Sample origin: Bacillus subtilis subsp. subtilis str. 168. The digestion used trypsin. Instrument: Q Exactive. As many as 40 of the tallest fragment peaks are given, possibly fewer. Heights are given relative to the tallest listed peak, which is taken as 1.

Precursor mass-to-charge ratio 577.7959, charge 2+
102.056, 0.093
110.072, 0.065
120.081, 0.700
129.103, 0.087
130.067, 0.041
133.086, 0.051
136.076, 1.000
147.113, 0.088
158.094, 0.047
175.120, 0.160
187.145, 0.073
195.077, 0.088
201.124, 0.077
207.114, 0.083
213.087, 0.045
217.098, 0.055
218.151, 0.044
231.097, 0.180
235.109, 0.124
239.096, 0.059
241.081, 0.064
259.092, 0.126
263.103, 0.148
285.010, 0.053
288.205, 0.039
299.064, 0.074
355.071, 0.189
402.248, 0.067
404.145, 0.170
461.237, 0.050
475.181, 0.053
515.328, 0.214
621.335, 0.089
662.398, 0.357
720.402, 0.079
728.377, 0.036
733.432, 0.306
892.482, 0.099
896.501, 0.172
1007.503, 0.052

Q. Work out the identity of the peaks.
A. 136.076 immonium Y, 120.081 immonium F, 662.398 y5, 733.432 y6, 515.328 y4, 231.097 a2, 896.501 y7, 404.145 b3-H2O, 175.120 y1, 259.092 b2, 235.109 int(YA), 102.056 a1, 207.114 int(YA-CO), 402.248 y3, 241.081 b2-H2O, 475.181 b4-H2O, 158.094 y1-NH3, 288.205 y2

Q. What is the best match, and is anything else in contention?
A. EEYAFLNLR
Chance of being right: 99%

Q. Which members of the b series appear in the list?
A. b2.